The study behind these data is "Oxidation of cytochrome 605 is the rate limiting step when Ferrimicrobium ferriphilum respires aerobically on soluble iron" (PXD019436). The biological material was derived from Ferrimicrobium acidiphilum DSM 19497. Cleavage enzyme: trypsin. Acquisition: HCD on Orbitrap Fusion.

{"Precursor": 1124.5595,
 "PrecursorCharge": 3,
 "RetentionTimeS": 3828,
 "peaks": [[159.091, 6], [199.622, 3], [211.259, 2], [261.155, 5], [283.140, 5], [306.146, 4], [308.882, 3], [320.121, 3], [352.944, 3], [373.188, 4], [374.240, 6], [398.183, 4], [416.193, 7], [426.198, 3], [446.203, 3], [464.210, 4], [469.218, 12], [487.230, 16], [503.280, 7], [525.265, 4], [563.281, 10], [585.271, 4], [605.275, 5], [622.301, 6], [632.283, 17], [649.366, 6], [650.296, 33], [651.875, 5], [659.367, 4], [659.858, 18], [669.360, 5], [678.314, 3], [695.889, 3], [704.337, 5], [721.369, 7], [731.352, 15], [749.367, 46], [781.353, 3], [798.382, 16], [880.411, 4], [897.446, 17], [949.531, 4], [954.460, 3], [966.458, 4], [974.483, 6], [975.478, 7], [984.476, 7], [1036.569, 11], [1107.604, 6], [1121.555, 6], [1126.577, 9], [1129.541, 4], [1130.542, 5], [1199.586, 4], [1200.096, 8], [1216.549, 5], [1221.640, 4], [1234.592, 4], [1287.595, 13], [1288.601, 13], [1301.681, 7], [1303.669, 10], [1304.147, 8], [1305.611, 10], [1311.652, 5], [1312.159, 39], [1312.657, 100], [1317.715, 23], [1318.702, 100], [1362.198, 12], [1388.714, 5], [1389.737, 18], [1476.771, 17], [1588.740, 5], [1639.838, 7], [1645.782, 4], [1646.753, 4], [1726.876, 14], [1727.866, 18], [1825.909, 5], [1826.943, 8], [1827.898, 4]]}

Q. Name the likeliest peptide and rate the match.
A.
- SAWAAYVPGAFPDNVVSYSAPNASTVVFQ(+0.98)LNK (strong)

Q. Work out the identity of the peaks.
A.
261.155,y2
374.240,y3
503.280,y4
949.531,y8
1036.569,y9
1107.604,y10
1221.640,y11
1318.702,y12
659.858,y12(2+)
1389.737,y13
1476.771,y14
1639.838,y15
1726.876,y16
1825.909,y17
1199.586,y22(2+)
1312.159,y25(2+)
416.193,b4
487.230,b5
650.296,b6
749.367,b7
974.483,b10
1121.555,b11
1645.782,b16
1301.681,y12-NH3
398.183,b4-H2O
469.218,b5-H2O
632.283,b6-H2O
731.352,b7-H2O
622.301,a6
721.369,a7
283.140,APN internal
306.146,AAY internal
373.188,PGAF internal
426.198,PDNV internal
525.265,PDNVV internal
585.271,PGAFPD internal
159.091,imm(W)
975.478,b10 M+1
1200.096,y22(2+) M+1
1312.657,y25(2+) M+1
1727.866,y16 M+1